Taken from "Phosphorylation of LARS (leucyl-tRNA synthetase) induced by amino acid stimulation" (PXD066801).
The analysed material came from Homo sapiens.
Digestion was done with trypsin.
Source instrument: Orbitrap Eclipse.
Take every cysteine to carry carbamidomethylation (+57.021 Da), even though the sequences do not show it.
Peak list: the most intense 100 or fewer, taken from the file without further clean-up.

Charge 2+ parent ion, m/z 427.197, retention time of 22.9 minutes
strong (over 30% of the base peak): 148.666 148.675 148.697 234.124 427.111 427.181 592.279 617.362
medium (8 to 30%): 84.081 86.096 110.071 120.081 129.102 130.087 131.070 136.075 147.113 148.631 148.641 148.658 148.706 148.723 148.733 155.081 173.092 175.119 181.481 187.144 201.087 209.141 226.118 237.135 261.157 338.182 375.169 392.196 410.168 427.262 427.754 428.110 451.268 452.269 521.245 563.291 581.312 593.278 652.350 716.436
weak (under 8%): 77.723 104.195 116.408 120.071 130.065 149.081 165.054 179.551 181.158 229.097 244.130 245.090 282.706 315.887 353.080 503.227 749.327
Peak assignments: y1 (147.11) | y2 (261.16) | y3 (392.20) | y4 (521.25) | y5 (592.28) | y1-H2O (129.10) | y1-NH3 (130.09) | y2-NH3 (244.13) | y3-NH3 (375.17) | y4-H2O (503.23) | b2-NH3 (245.09) | a2 (234.12) | immonium K-NH3 (84.08) | immonium F (120.08) | y5 13C (593.28)
Assignment: NFAEMNK
Confidence: very strong, 99%
Alternative assignments: none found
Chemical formula: C36H56N10O12S
Monoisotopic mass: 852.3800 Da
Matched intensity: 21%
Cleavages seen: 5 of 6
Species: Homo sapiens
Observed mass: 852.379 Da